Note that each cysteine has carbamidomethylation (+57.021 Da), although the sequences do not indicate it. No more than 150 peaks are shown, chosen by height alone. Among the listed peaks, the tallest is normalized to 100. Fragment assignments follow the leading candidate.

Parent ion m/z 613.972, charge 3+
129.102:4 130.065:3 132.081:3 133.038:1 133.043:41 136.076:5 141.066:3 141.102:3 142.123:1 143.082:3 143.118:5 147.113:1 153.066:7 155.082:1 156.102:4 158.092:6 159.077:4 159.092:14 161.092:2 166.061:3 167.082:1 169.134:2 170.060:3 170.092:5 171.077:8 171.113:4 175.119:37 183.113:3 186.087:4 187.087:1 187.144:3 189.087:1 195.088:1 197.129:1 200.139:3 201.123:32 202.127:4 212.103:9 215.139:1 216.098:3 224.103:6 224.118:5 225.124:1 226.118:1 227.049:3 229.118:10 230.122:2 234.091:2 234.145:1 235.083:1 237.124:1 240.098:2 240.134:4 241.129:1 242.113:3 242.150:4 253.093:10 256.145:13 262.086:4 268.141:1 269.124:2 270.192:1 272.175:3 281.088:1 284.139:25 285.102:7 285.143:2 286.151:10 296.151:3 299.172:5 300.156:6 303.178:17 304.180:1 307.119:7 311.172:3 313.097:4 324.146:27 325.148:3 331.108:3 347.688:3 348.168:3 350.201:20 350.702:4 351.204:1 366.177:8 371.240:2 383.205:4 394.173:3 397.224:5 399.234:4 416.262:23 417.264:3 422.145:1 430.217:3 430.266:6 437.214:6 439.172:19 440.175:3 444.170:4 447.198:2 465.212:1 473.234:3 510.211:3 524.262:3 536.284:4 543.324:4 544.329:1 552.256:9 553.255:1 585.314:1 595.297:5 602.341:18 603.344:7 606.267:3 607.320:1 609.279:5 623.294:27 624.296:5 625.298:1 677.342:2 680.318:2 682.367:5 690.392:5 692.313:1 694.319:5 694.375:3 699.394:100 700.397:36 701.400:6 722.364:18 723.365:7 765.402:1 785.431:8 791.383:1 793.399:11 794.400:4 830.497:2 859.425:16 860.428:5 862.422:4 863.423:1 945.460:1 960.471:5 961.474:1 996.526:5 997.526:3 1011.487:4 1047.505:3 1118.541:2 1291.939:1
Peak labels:
y1 +R: 175.119
y2 +Q: 303.178
y3 +I: 416.262
y4 +W: 602.341
y5 +P: 699.394
y5²⁺: 350.201
y6 +C: 859.425
y6²⁺: 430.217
y7 +T: 960.471
y8 +S: 1047.505
y9 +A: 1118.541
b2 +WH: 324.146
b3 +D: 439.172
b4 +I: 552.256
b5 +A: 623.294
b6 +V: 722.364
b7 +A: 793.399
y1-NH3: 158.092
y2-NH3: 286.151
y3-NH3: 399.234
y4-NH3: 585.314
y5-NH3: 682.367
b8-H2O: 862.422
a2: 296.151
a4: 524.262
a5: 595.297
a7: 765.402
int AS-H2O: 141.066
int AV-CO: 143.118
int AS: 159.077
int ST-CO: 161.092
int ST-H2O: 171.077
int AV: 171.113
int ST: 189.087
int DI-CO: 201.123
int DI: 229.118
int TC-CO: 234.091
int IQ: 242.150
int HD: 253.093
int PW-CO: 256.145
int TC: 262.086
int PW: 284.139
int DIA: 300.156
int HDI: 366.177
int PWI: 397.224
int HDIA: 437.214
int CPW: 444.170
imm(C(cam)): 133.043
imm(W): 159.092
int DI-CO M+1: 202.127
int DI M+1: 230.122
int PW M+1: 285.143
y2 M+1: 304.180
b2 M+1: 325.148
y5²⁺ M+1: 350.702
y5²⁺ M+2: 351.204
y3 M+1: 417.264
b3 M+1: 440.175
b4 M+1: 553.255
y4 M+1: 603.344
b5 M+1: 624.296
b5 M+2: 625.298
y5 M+1: 700.397
y5 M+2: 701.400
b6 M+1: 723.365
b7 M+1: 794.400
y6 M+1: 860.428
b8-H2O M+1: 863.423
y7 M+1: 961.474
Best candidate: WHDIAVASTCPWIQR (0.99)
Theoretical neutral mass: 1838.8886 Da | Intensity explained: 75% | Cleavages seen: 13 of 14 | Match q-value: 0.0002 | Order not shown by the fragments: W1-H2

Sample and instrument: The sample: organism: Vibrio anguillarum. Digest: trypsin. Spectra were acquired by HCD fragmentation; the instrument was Q Exactive.